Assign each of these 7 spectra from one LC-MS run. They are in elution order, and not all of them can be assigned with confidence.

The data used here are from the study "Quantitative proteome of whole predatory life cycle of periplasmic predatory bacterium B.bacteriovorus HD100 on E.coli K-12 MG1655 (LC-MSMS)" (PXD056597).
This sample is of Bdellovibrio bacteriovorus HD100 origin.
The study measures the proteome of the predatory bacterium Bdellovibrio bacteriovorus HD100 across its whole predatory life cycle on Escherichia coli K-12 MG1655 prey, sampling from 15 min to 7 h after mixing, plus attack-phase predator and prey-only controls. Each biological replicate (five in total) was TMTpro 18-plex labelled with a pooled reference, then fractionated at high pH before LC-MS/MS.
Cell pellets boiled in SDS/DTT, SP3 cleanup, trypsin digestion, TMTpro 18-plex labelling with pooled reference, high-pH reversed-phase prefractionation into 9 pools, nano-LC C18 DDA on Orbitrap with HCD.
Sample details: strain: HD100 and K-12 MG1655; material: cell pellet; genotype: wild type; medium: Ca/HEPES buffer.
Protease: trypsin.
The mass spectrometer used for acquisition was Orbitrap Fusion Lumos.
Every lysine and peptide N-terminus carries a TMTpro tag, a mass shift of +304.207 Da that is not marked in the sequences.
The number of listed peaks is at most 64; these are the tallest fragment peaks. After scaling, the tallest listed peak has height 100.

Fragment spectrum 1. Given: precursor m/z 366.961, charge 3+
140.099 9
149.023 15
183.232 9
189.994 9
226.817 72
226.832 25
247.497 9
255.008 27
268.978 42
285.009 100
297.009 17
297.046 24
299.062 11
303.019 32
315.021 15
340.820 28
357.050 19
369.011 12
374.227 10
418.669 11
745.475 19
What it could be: unidentified

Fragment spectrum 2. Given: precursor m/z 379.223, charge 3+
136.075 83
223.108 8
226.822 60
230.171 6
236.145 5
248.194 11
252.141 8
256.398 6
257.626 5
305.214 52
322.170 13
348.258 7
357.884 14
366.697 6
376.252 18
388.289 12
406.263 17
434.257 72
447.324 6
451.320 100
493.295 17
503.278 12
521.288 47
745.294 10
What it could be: no reliable match

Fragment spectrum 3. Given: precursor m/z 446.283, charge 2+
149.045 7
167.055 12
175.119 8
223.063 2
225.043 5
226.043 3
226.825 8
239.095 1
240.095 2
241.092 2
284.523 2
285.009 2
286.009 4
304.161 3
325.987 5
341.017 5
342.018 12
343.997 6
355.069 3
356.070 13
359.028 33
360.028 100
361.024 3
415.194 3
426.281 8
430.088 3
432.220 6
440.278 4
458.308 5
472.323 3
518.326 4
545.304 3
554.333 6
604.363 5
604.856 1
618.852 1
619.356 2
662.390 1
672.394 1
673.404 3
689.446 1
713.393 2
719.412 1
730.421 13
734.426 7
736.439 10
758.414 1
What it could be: none found

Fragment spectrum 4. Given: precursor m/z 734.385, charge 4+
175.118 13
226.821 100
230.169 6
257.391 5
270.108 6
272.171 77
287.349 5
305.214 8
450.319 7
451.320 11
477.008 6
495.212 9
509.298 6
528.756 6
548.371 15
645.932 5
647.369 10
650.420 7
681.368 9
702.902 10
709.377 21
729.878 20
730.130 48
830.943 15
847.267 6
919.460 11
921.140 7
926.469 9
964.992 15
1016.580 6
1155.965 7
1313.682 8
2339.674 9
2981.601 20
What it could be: unknown

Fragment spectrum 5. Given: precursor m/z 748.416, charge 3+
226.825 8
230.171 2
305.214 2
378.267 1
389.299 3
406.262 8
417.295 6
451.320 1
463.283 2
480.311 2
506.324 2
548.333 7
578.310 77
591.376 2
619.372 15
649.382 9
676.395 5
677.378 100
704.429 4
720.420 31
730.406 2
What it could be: unknown

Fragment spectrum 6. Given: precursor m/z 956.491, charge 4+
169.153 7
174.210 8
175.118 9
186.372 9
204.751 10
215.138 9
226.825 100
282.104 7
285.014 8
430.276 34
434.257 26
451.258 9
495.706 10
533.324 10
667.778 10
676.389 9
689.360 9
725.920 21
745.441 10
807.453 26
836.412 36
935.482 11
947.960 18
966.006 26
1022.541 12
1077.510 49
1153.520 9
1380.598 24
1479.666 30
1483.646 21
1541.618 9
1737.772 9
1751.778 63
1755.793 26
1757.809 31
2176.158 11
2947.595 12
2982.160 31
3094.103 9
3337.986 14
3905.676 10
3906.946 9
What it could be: no confident match

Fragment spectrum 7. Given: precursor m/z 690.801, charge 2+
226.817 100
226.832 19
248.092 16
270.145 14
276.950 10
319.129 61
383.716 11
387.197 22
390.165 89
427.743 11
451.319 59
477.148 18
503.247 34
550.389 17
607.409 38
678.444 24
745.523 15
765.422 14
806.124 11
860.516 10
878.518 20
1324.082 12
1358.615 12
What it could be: unassigned